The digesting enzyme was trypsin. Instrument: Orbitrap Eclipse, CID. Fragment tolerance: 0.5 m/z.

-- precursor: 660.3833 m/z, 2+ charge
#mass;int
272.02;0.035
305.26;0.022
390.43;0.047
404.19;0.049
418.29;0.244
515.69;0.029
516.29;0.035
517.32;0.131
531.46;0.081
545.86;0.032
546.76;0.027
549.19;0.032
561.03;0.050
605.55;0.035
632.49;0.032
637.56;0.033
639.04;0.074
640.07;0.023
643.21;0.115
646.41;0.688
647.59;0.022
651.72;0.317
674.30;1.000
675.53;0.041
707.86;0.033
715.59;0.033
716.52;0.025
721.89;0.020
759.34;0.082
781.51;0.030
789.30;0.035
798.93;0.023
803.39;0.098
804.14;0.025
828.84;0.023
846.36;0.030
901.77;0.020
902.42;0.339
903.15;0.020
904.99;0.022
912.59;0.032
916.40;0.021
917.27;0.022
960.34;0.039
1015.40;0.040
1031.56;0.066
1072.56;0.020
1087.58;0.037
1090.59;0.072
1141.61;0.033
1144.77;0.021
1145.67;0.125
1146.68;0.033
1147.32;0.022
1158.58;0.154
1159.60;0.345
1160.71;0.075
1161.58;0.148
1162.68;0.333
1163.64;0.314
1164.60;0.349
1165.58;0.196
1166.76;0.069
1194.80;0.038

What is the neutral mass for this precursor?
That works out to 1318.752 Da: (m/z − 1.00728) × 2.

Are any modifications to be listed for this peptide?
Yes. On the peptide: a TMTpro tag on the N-terminus.

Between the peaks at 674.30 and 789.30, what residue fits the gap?
Spacing 115.00 -> aspartate (D), residue mass 115.03.

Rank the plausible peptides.
* (+304.21)-IIDLSNANR - 99%

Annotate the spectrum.
| m/z | ion |
|---|---|
| 674.30 | y6 |
| 789.30 | y7 |
| 902.42 | y8 |
| 418.29 | b1 |
| 531.46 | b2 |
| 646.41 | b3 |
| 759.34 | b4 |
| 846.36 | b5 |
| 1031.56 | b7 |
| 1145.67 | b8 |
| 651.72 | parent-H2O++ |
| 647.59 | b3 iso1 |
| 1146.68 | b8 iso1 |

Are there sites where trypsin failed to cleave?
No missed sites.